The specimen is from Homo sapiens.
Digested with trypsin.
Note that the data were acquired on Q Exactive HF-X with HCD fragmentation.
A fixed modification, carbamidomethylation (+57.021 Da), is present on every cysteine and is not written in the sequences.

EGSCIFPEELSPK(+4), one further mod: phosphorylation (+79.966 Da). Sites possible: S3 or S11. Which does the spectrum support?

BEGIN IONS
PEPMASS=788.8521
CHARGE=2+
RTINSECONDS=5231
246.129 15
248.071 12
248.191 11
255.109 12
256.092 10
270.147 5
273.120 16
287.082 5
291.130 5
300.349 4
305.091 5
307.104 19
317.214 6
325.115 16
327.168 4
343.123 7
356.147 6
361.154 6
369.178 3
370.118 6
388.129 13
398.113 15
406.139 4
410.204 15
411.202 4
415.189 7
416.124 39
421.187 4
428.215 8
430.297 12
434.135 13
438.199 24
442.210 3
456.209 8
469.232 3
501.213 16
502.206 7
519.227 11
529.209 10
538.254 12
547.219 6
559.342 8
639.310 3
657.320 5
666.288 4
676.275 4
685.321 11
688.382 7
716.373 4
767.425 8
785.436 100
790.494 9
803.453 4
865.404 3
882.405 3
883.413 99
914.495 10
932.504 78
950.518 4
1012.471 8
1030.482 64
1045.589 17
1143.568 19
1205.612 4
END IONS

The assignment to S11 agrees with y7 at 883.413, y8 at 1030.482 and y9 at 1143.568, while the assignment to S3 does not. The site turns out to be S11: EGSCIFPEELS(ph)PK(+4).

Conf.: confident, 99%
Assigned peaks: 248.071 -> int SC, 248.191 -> y2, 256.092 -> b3-H2O, 287.082 -> int GSC-H2O, 305.091 -> int GSC, 317.214 -> y3-H3PO4, 356.147 -> int PEE, 361.154 -> int SCI, 406.139 -> a4, 415.189 -> y3, 416.124 -> b4-H2O, 430.297 -> y4-H3PO4, 434.135 -> b4, 442.210 -> y7^2, 469.232 -> int PEEL, 519.227 -> a5, 529.209 -> b5-H2O, 547.219 -> b5, 559.342 -> y5-H3PO4, 639.310 -> y5-H2O, 657.320 -> y5, 676.275 -> b6-H2O, 688.382 -> y6-H3PO4, 785.436 -> y7-H3PO4, 865.404 -> y7-H2O, 883.413 -> y7, 932.504 -> y8-H3PO4, 1012.471 -> y8-H2O, 1030.482 -> y8, 1045.589 -> y9-H3PO4, 1143.568 -> y9, 1205.612 -> y10-H3PO4